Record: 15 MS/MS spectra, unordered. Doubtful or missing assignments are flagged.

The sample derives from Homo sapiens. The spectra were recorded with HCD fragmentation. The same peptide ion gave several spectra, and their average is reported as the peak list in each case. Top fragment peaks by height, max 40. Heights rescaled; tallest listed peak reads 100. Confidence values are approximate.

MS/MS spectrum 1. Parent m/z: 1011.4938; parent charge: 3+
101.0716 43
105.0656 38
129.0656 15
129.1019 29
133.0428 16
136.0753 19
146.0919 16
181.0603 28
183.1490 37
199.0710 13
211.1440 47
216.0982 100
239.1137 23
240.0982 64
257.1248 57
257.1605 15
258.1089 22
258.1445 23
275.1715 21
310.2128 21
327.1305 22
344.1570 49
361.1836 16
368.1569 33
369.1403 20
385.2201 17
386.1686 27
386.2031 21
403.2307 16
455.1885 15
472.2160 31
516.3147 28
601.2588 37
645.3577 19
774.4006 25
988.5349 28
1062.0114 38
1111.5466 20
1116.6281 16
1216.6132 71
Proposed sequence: SQQQEPLVC[+57.0215]ASYQSYFKTIEELQQK 0.99
Calculated monoisotopic mass: 3031.4597 Da
Explained intensity: 87%
Cleavages seen: 13 of 24
Source protein: Keratin, type I cuticular Ha3-I (KRT33A, O76009)
Residues: 92-116
Species: Homo sapiens
Residues the ladder does not order: S1-Q2, P6-L7, C9-F16, T18-I19, Q24-K25
Ions assigned: 101.0716 imm Q, 129.1019 y1-H2O, 133.0428 imm C(cam), 136.0753 imm Y, 183.1490 internal-PL-CO, 199.0710 b2-NH3, 211.1440 internal-PL, 216.0982 b2, 240.0982 internal-QE-H2O, 257.1248 internal-QQ, 257.1605 y2-H2O, 258.1089 internal-QE, 258.1445 y2-NH3, 275.1715 y2, 310.2128 internal-PLV, 327.1305 b3-NH3, 344.1570 b3, 368.1569 internal-QQE-H2O, 385.2201 y3-H2O, 386.1686 internal-QQE, 386.2031 y3-NH3, 403.2307 y3, 455.1885 b4-NH3, 472.2160 b4, 516.3147 y4, 601.2588 b5, 645.3577 y5, 774.4006 y6, 988.5349 y8, 1062.0114 y17++, 1111.5466 y18++, 1116.6281 y9, 1216.6132 y20++

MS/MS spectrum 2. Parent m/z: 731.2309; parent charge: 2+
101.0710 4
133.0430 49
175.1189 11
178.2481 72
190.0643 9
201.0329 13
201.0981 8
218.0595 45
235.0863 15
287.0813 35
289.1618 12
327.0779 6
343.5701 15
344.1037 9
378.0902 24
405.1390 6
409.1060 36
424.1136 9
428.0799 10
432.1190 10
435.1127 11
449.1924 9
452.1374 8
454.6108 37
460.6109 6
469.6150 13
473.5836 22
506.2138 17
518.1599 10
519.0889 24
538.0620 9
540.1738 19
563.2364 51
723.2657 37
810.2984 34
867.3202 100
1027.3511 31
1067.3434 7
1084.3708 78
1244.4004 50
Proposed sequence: GC[+57.0215]C[+57.0215]GC[+57.0215]GSC[+57.0215]GGC[+57.0215]GGR 0.99
Calculated monoisotopic mass: 1460.4472 Da
Explained intensity: 59%
Cleavages seen: 11 of 13
Source protein: Small cysteine and glycine repeat-containing protein 4 (SCYGR4, A0A286YEV6)
Residues: 2-15
Species: Homo sapiens
Residues the ladder does not order: G1-C2
Ions assigned: 133.0430 imm C(cam), 175.1189 y1, 190.0643 a2, 218.0595 b2, 289.1618 y3, 378.0902 b3, 435.1127 b4, 449.1924 y4, 506.2138 y5, 563.2364 y6, 723.2657 y7, 810.2984 y8, 867.3202 y9, 1027.3511 y10, 1067.3434 y11-NH3, 1084.3708 y11, 1244.4004 y12

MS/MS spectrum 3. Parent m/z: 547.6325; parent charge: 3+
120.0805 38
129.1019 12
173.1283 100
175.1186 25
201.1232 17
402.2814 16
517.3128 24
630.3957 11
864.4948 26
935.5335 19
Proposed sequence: QM[+15.9949]FLLQYALDVKR 0.90
Calculated monoisotopic mass: 1639.8756 Da
Explained intensity: 49%
Cleavages seen: 5 of 12
Source protein: Cilia- and flagella-associated protein 100 (CFAP100, Q494V2)
Residues: 157-169
Species: Homo sapiens
Residues the ladder does not order: Q1-Q6, Y7-A8, V11-K12
Ions assigned: 120.0805 imm F, 175.1186 y1, 402.2814 y3, 517.3128 y4, 630.3957 y5, 864.4948 y7

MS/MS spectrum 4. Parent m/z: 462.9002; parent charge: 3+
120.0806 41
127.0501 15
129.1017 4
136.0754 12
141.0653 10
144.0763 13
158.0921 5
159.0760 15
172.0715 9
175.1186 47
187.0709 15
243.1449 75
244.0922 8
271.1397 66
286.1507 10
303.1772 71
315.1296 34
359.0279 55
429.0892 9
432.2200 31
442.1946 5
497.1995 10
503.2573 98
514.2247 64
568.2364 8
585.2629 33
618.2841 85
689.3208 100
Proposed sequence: [+42.0106]-AGLETAIADAEQR 0.99
Calculated monoisotopic mass: 1385.6787 Da
Explained intensity: 50%
Cleavages seen: 6 of 12
Residues the ladder does not order: A1-I7
Ions assigned: 158.0921 y1-NH3, 159.0760 internal-AD-CO, 175.1186 y1, 187.0709 internal-AD, 286.1507 y2-NH3, 303.1772 y2, 432.2200 y3, 503.2573 y4, 618.2841 y5, 689.3208 y6

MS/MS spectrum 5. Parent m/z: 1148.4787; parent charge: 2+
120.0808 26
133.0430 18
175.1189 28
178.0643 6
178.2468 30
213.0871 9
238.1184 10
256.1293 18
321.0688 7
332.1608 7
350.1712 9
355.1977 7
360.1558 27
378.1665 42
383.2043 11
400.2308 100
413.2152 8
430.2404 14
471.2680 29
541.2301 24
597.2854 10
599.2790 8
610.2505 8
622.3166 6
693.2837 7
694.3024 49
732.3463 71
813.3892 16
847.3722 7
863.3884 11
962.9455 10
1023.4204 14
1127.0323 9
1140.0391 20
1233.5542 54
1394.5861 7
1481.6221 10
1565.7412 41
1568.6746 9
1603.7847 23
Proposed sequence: [+42.0106]-TSFYSTSSC[+57.0215]PLC[+57.0215]C[+57.0215]TMAPGAR 0.90
Calculated monoisotopic mass: 2294.9428 Da
Explained intensity: 51%
Cleavages seen: 8 of 19
Residues the ladder does not order: T1-F3, S5-C9, P10-L11, C13-M15, P17-A19
Ions assigned: 120.0808 imm F, 133.0430 imm C(cam), 175.1189 y1, 213.0871 b2-H2O, 321.0688 internal-C[+57.0215]C[+57.0215], 350.1712 a3, 360.1558 b3-H2O, 378.1665 b3, 383.2043 y4-NH3, 400.2308 y4, 471.2680 y5, 541.2301 b4, 610.2505 b5-H2O, 863.3884 y8, 1023.4204 y9, 1233.5542 y11

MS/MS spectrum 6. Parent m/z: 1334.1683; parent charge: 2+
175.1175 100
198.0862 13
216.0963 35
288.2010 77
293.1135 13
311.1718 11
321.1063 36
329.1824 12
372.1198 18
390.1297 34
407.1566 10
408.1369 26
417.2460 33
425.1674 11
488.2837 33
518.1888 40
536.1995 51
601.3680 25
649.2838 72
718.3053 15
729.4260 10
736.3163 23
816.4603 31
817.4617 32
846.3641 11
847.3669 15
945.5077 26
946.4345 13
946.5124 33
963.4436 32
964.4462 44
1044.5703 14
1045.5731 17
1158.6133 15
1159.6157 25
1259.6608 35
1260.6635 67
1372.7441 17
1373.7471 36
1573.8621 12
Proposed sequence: [+42.0106]-YSSQLSQMQSLITNVESQLAEIR 0.98
Calculated monoisotopic mass: 2666.3221 Da
Explained intensity: 43%
Cleavages seen: 13 of 22
Residues the ladder does not order: Y1-S2, S3-L11
Ions assigned: 175.1175 y1, 288.2010 y2, 293.1135 b2, 311.1718 internal-SQL-H2O, 329.1824 internal-SQL, 417.2460 y3, 488.2837 y4, 601.3680 y5, 729.4260 y6, 816.4603 y7, 817.4617 y7 isotope, 945.5077 y8, 1044.5703 y9, 1045.5731 y9 isotope, 1158.6133 y10, 1259.6608 y11, 1372.7441 y12

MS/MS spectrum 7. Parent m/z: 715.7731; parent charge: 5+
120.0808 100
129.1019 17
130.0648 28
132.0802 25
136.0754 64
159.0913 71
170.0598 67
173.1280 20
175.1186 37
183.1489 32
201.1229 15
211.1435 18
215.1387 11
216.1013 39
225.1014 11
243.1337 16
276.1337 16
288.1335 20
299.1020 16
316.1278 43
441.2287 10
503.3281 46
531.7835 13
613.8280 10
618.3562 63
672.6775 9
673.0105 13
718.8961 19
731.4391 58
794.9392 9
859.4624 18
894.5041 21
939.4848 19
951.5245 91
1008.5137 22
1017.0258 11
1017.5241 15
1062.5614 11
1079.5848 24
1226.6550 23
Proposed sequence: [+42.0106]-WELLQQM[+15.9949]NVDTRPINLEPIFQGYIDSLKR 0.90
Calculated monoisotopic mass: 3573.8290 Da
Explained intensity: 67%
Cleavages seen: 9 of 28
Residues the ladder does not order: W1-E17, P18-I19, S26-K28
Ions assigned: 120.0808 imm F, 136.0754 imm Y, 159.0913 imm W, 173.1280 internal-SL-CO, 175.1186 y1, 183.1489 internal-PI-CO, 201.1229 internal-SL, 211.1435 internal-PI, 215.1387 internal-EL-CO, 243.1337 internal-EL, 276.1337 internal-FQ, 503.3281 y4, 531.7835 y9-NH3++, 613.8280 y10++, 618.3562 y5, 718.8961 y12++, 731.4391 y6, 894.5041 y7, 951.5245 y8, 1062.5614 y9-NH3, 1079.5848 y9, 1226.6550 y10

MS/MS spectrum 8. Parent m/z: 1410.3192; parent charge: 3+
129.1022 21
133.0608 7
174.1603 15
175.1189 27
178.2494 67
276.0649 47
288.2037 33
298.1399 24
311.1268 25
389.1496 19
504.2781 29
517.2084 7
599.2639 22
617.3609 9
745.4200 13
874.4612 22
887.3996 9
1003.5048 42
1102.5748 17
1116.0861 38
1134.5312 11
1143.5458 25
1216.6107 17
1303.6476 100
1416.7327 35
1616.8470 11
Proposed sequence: DC[+57.0215]LQNSLC[+57.0215]EAEDRFGTELAQM[+15.9949]QSLISNVEEQLSEIR 0.90
Calculated monoisotopic mass: 4227.9359 Da
Explained intensity: 62%
Cleavages seen: 15 of 35
Source protein: Keratin, type I cuticular Ha8 (KRT38, O76015)
Residues: 342-377
Species: Homo sapiens
Residues the ladder does not order: D1-C2, N5-Q22, S23-L24, S33-E34
Ions assigned: 175.1189 y1, 276.0649 b2, 288.2037 y2, 389.1496 b3, 504.2781 y4, 517.2084 b4, 617.3609 y5, 745.4200 y6, 874.4612 y7, 1003.5048 y8, 1102.5748 y9, 1216.6107 y10, 1303.6476 y11, 1416.7327 y12, 1616.8470 y14

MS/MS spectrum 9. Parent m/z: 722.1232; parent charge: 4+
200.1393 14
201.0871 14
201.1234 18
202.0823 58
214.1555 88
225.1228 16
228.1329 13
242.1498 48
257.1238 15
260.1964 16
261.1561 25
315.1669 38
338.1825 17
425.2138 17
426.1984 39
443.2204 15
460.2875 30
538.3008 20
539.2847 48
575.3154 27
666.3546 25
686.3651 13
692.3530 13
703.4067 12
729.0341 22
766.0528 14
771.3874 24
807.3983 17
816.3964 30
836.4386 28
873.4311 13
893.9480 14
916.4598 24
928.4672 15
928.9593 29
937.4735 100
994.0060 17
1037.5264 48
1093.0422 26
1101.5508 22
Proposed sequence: QISNLQQSISDAEQRGENALKDAKNK 0.90
Calculated monoisotopic mass: 2884.4639 Da
Explained intensity: 83%
Cleavages seen: 12 of 25
Source protein: Keratin, type II cytoskeletal 1 (KRT1, P04264)
Residues: 418-443
Species: Homo sapiens
Residues the ladder does not order: Q1-I2, S3-N4, L5-Q6, A12-L20, A23-K24, N25-K26
Ions assigned: 200.1393 internal-AK, 201.0871 internal-AE, 201.1234 internal-IS, 202.0823 internal-SN, 214.1555 a2, 225.1228 b2-NH3, 228.1329 internal-NL, 242.1498 b2, 257.1238 internal-QQ, 261.1561 y2, 315.1669 internal-ISN, 425.2138 b4-H2O, 426.1984 b4-NH3, 443.2204 b4, 460.2875 y4, 538.3008 b5-H2O, 539.2847 b5-NH3, 575.3154 y5, 666.3546 b6-H2O, 686.3651 y6-NH3, 703.4067 y6, 836.4386 y15++, 893.9480 y16++, 928.4672 y17-H2O++, 928.9593 y17-NH3++, 937.4735 y17++, 994.0060 y18++, 1037.5264 y19++, 1093.0422 y20-NH3++, 1101.5508 y20++

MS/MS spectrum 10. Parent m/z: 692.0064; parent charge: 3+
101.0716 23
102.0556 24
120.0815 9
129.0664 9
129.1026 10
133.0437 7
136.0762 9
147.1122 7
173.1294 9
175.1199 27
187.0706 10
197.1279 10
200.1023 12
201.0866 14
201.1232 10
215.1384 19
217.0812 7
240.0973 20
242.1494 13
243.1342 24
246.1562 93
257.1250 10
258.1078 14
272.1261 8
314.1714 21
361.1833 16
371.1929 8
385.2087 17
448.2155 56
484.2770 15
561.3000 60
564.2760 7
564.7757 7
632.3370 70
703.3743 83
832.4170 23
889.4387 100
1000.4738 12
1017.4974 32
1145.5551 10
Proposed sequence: LEAAVAQSEQQSEAALSDAR 0.99
Calculated monoisotopic mass: 2072.9974 Da
Explained intensity: 75%
Cleavages seen: 12 of 19
Residues the ladder does not order: L1-E2, A6-S12
Ions assigned: 101.0716 imm Q, 102.0556 imm E, 173.1294 internal-LS-CO, 175.1199 y1, 187.0706 internal-DA, 200.1023 internal-AQ, 201.0866 internal-EA, 201.1232 internal-LS, 215.1384 a2, 217.0812 internal-SE, 240.0973 internal-EQ-H2O, 242.1494 internal-AAV, 243.1342 b2, 246.1562 y2, 257.1250 internal-QQ, 258.1078 internal-EQ, 272.1261 internal-EAA, 314.1714 b3, 361.1833 y3, 371.1929 internal-EAAV, 385.2087 b4, 448.2155 y4, 484.2770 b5, 561.3000 y5, 632.3370 y6, 703.3743 y7, 832.4170 y8

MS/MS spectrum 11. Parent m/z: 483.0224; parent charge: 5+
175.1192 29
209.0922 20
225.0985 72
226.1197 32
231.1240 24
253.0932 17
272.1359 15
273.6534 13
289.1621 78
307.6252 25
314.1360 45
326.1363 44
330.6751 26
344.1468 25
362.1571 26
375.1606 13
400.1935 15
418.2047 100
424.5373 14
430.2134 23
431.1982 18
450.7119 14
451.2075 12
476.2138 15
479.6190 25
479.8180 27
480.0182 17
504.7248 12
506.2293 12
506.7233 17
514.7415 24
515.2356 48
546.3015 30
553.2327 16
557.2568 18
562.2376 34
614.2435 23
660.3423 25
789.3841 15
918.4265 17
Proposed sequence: HSHHDKHEDNKQEENKENR 0.99
Calculated monoisotopic mass: 2410.0759 Da
Explained intensity: 79%
Cleavages seen: 13 of 18
Source protein: Filaggrin (FLG, P20930)
Residues: 104-122
Species: Homo sapiens
Residues the ladder does not order: H1-S2, H4-D5, H7-E8, N10-Q12
Ions assigned: 175.1192 y1, 225.0985 b2, 253.0932 internal-HD, 272.1359 y2-NH3, 273.6534 y4++, 289.1621 y2, 307.6252 b5++, 330.6751 y5++, 344.1468 b3-H2O, 362.1571 b3, 375.1606 b9+++, 400.1935 y3-H2O, 418.2047 y3, 430.2134 y10+++, 431.1982 b7-H2O++, 450.7119 y7-H2O++, 451.2075 y7-NH3++, 479.6190 precursor-NH3^5, 479.8180 precursor-NH3^5 isotope, 480.0182 precursor-NH3^5 2nd isotope, 504.7248 b8++, 514.7415 y8-H2O++, 515.2356 y8-NH3++, 546.3015 y4, 553.2327 b9-H2O++, 557.2568 y13+++, 562.2376 b9++, 614.2435 b5, 660.3423 y5, 789.3841 y6, 918.4265 y7

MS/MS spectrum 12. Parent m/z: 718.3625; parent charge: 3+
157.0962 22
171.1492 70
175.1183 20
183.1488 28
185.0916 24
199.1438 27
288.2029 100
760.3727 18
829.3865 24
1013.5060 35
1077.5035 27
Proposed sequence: VVSPISGADLHGM[+15.9949]LEMPDLR 0.75; VVSPISGADLHGMLEM[+15.9949]PDLR 0.15
Too few site-determining ions to place the modification firmly.
Ions assigned for the first candidate: 157.0962 internal-SP-CO, 171.1492 a2, 175.1183 y1, 185.0916 internal-SP, 199.1438 b2, 288.2029 y2, 829.3865 y15++, 1013.5060 y9-CH4SO, 1077.5035 y9

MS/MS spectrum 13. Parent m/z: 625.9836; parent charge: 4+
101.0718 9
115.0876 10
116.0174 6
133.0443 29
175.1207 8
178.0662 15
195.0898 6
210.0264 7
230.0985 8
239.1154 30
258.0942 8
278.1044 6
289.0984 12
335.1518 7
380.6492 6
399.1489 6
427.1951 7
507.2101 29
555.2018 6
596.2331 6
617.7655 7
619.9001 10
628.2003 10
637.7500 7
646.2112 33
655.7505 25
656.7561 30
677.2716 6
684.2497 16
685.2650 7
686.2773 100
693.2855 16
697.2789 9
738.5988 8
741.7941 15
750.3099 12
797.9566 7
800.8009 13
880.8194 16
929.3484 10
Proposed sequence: [+42.0106]-THC[+57.0215]C[+57.0215]SPGC[+57.0215]QPTC[+57.0215]C[+57.0215]RTTC[+57.0215]C[+57.0215]R 0.99
Calculated monoisotopic mass: 2499.9051 Da
Explained intensity: 42%
Cleavages seen: 9 of 18
Source protein: Keratin-associated protein 9-6 (KRTAP9-6, A8MVA2)
Residues: 2-20
Species: Homo sapiens
Residues the ladder does not order: T1-C8, T11-C12, T16-C17
Ions assigned: 101.0718 imm Q, 133.0443 imm C(cam), 175.1207 y1, 335.1518 y2, 427.1951 y6++, 507.2101 y7++, 596.2331 y4, 637.7500 y9++, 677.2716 y10-H2O++, 686.2773 y10++, 697.2789 y5, 741.7941 y11-NH3++, 750.3099 y11++

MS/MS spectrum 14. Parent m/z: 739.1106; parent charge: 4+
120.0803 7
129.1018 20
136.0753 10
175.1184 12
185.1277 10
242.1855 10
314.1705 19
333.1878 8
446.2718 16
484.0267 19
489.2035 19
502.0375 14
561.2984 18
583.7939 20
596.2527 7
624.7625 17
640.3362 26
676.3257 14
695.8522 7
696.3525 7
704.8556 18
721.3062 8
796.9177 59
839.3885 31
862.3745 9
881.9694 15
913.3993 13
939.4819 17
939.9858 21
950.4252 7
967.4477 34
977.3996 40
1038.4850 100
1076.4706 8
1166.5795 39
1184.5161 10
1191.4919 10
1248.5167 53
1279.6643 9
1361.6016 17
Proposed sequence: M[+15.9949]DNSRELDVDGIIAEIKAQYDDIASR 0.99
Calculated monoisotopic mass: 2952.4135 Da
Explained intensity: 92%
Cleavages seen: 17 of 25
Source protein: Keratin, type II cuticular Hb2 (KRT82, Q9NSB4)
Residues: 277-302
Species: Homo sapiens
Residues the ladder does not order: M1-L7, I13-A14, A24-S25
Ions assigned: 136.0753 imm Y, 175.1184 y1, 185.1277 internal-IA, 242.1855 internal-IK, 314.1705 internal-IAE, 333.1878 y3, 446.2718 y4, 489.2035 b8++, 561.2984 y5, 583.7939 y10++, 596.2527 b10++, 624.7625 b11++, 640.3362 y11++, 676.3257 y6, 695.8522 y12-H2O++, 696.3525 y12-H2O++ isotope, 704.8556 y12++, 796.9177 y14++, 839.3885 y7, 862.3745 b7, 881.9694 y16++, 913.3993 b8-CH4SO, 939.4819 y17++, 939.9858 y17++ isotope, 950.4252 y8-NH3, 967.4477 y8, 977.3996 b8, 1038.4850 y9, 1076.4706 b9, 1166.5795 y10, 1184.5161 b11-CH4SO, 1191.4919 b10, 1248.5167 b11, 1279.6643 y11, 1361.6016 b12

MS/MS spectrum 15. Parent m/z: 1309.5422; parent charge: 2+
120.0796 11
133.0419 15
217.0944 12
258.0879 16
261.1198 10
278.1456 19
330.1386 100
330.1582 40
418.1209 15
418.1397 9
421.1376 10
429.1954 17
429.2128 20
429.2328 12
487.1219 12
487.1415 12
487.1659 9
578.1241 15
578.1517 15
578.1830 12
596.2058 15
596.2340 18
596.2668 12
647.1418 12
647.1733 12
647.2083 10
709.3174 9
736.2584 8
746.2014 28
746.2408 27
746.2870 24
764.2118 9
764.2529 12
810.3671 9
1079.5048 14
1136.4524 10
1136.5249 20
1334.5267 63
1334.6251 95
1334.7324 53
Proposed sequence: MDC[+57.0215]C[+57.0215]ASRGC[+57.0215]SVPTGPATTIC[+57.0215]SSDK 0.90
Calculated monoisotopic mass: 2617.0699 Da
Explained intensity: 21%
Cleavages seen: 6 of 23
Source protein: Keratin-associated protein 3-3 (KRTAP3-3, Q9BYR6)
Residues: 1-24
Species: Homo sapiens
Residues the ladder does not order: M1-V11, P12-T13, P15-T17, C20-K24
Ions assigned: 133.0419 imm C(cam), 596.2340 y5, 709.3174 y6, 810.3671 y7, 1079.5048 y10, 1136.5249 y11, 1334.6251 y13